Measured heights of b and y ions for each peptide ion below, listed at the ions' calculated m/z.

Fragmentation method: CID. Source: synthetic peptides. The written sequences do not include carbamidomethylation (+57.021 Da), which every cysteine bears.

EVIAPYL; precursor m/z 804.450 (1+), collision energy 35
295.165=5 = y2
342.202=2 = b3
392.218=100 = y3
413.239=7 = b4
463.255=25 = y4
510.292=2 = b5
576.339=9 = y5
673.356=13 = b6

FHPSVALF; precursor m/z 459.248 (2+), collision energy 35
166.086=48 = y1
279.170=29 = y2
285.135=6 = b2
320.166=2 = b6²⁺
350.207=5 = y3
376.708=36 = b7²⁺
382.187=4 = b3
385.713=9 = y7²⁺
568.288=6 = b5
633.361=5 = y6
639.325=34 = b6
752.409=100 = b7
770.420=2 = y7

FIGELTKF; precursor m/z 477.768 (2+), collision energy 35
166.086=14 = y1
261.160=27 = b2
294.181=4 = y2
318.181=1 = b3
395.229=13 = y3
404.234=3 = y7²⁺
447.224=9 = b4
508.313=7 = y4
560.308=4 = b5
637.356=2 = y5
661.356=6 = b6
694.377=100 = y6
789.451=27 = b7
807.461=2 = y7

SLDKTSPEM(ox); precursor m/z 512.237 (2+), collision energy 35
166.053=9 = y1
201.123=23 = b2
295.096=2 = y2
316.150=5 = b3
392.149=60 = y3
412.179=1 = y7²⁺
444.245=9 = b4
468.721=4 = y8²⁺
479.181=18 = y4
545.293=12 = b5
580.228=10 = y5
632.325=49 = b6
708.323=9 = y6
729.378=3 = b7
823.350=100 = y7
858.420=29 = b8

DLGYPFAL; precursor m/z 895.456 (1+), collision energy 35
447.260=100 = y4
449.203=2 = b4
546.256=2 = b5
610.324=6 = y5
667.345=10 = y6
693.324=14 = b6
764.361=60 = b7

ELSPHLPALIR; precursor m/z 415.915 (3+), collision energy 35
175.119=5 = y1
201.147=21 = y3²⁺
243.134=5 = b2
285.192=26 = y5²⁺
288.203=46 = y2
330.166=7 = b3
339.184=4 = b6²⁺
341.734=3 = y6²⁺
387.711=6 = b7²⁺
401.287=57 = y3
410.264=4 = y7²⁺
458.790=100 = y8²⁺
472.324=20 = y4
502.306=84 = y9²⁺
536.313=1 = b10²⁺
558.848=2 = y10²⁺
569.377=16 = y5
677.362=1 = b6

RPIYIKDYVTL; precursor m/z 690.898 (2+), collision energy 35
233.150=15 = y2
254.161=6 = b2
332.218=3 = y3
367.245=15 = b3
386.247=2 = b6²⁺
443.761=13 = b7²⁺
495.281=5 = y4
525.293=18 = b8²⁺
530.309=25 = b4
574.827=42 = b9²⁺
610.308=3 = y5
612.847=2 = y10²⁺
625.351=49 = b10²⁺
643.393=100 = b5
738.403=7 = y6
771.488=35 = b6
851.487=2 = y7
886.515=48 = b7
1014.551=2 = y8
1049.578=14 = b8
1127.635=2 = y9
1148.646=32 = b9
1224.688=5 = y10